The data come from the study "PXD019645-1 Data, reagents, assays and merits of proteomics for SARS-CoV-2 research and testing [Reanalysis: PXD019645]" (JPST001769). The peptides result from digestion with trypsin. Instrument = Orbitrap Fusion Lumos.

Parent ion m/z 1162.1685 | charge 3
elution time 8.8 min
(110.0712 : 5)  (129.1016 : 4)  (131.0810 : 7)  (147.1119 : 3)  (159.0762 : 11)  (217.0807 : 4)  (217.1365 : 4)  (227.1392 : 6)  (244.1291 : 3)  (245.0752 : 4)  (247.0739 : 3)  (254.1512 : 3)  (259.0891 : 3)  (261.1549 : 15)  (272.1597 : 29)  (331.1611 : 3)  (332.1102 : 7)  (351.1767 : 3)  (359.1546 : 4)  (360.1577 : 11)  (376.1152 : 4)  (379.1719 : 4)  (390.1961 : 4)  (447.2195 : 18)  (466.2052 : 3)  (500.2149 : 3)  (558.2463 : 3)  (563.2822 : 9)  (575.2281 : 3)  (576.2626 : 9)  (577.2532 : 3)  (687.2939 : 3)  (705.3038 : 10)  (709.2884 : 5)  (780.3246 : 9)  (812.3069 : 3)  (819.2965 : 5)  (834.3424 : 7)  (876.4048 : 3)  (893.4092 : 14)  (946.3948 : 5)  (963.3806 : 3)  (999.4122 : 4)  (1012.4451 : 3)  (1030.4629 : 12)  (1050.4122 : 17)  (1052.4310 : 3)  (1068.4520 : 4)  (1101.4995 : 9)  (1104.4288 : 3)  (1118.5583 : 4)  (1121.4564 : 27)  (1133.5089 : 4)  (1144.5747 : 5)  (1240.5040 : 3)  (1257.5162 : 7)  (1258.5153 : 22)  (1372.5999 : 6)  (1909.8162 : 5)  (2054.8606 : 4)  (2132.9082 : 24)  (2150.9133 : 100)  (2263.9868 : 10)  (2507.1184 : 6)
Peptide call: SALMDESEDSGVIPGSHSENALHASEEEEGEGGK [near certain]
Modified residues: none; Monoisotopic mass: 3483.4856 Da; Mass error: -0.6 ppm; Backbone bonds with an ion: 17 of 33; Observed mass: 3483.484 Da
What each peak is:
y_1+: 147.1119
y_3+: 261.1549
y_3++: 131.0810
y_4+: 390.1961
y_5+: 447.2195
y_6+: 576.2626
y_7+: 705.3038
y_8+: 834.3424
y_9+: 963.3806
y_10+: 1050.4122
y_11+: 1121.4564
y_12+: 1258.5153
y_18+: 1909.8162
y_21+: 2150.9133
y_22+: 2263.9868
y_25+: 2507.1184
b_2+: 159.0762
b_3+: 272.1597
y_1-H2O+: 129.1016
y_3-NH3+: 244.1291
y_6-H2O+: 558.2463
y_7-H2O+: 687.2939
y_12-H2O+: 1240.5040
y_18-H2O++: 946.3948
y_21-H2O+: 2132.9082
b_3-H2O+: 254.1512
b_5-H2O+: 500.2149
internal ES: 217.0807
internal DE: 245.0752
internal MD: 247.0739
internal EE: 259.0891
internal DES: 332.1102
internal DSGV: 359.1546
internal LMD: 360.1577
internal MDE: 376.1152
internal PGSH: 379.1719
internal PGSHS: 466.2052
immonium H: 110.0712